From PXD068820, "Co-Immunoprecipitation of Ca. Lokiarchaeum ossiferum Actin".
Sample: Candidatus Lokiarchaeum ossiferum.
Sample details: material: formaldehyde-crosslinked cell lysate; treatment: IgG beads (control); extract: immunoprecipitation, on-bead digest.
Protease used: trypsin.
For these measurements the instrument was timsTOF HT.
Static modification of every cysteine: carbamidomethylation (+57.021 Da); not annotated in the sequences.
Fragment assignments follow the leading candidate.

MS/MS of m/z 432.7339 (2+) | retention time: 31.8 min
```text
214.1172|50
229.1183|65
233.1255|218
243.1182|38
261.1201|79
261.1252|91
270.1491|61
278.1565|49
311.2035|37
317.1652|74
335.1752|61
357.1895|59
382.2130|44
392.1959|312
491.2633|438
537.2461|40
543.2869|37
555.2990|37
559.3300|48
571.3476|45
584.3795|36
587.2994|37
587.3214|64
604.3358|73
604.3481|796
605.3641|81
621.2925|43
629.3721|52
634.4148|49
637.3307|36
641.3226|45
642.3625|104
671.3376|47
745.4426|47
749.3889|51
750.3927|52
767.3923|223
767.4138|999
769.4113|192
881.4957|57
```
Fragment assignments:
  278.1565 y2
  335.1752 y3
  392.1959 y4
  491.2633 y5
  604.3481 y6
  767.4138 y7
  261.1252 b2
  587.3214 b6
  317.1652 y3-H2O
  750.3927 y7-NH3
  233.1255 a2
  214.1172 int(VGG)
Rank 1: PYLVGGMK
Estimated confidence: 99%
Runners-up: n/a
Monoisotopic mass: 863.4575 Da | Error: -4.9 ppm | Intensity explained: 65% | Order taken from the database: M7-K8